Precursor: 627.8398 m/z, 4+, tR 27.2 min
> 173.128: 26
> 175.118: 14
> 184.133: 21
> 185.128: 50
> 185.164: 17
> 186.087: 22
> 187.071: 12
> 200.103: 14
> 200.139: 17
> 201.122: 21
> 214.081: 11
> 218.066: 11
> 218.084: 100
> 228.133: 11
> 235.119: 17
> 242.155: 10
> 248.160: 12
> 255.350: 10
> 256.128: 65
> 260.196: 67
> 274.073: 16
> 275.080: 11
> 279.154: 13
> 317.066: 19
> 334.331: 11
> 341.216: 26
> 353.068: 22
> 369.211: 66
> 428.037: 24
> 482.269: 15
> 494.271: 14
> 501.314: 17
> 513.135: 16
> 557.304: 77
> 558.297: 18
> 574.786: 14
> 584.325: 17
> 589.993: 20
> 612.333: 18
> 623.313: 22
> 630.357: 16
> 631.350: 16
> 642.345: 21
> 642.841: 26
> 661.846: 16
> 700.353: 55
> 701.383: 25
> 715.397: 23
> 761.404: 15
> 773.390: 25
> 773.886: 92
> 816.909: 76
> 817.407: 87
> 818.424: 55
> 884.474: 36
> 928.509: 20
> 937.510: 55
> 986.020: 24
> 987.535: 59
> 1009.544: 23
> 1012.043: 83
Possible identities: unknown
Neutral mass: 2507.330 Da

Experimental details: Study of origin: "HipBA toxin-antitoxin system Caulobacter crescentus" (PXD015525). Sample source (organism): Caulobacter vibrioides NA1000. Cells lysed by pressure disruption, TCA/acetone protein precipitation, Lys-C/trypsin digestion, SCX fractionation, Fe-IMAC phosphopeptide enrichment; nano-LC C18 reversed phase, Q Exactive data-dependent MS/MS, positive mode. Sample details: strain: NA1000; material: cells; genotype: wild type; time: exponential phase; medium: PYE; extract: SCX fraction, IMAC phosphopeptide enrichment. Proteins were subjected to digestion with trypsin. Instrument = Q Exactive; fragmentation = HCD.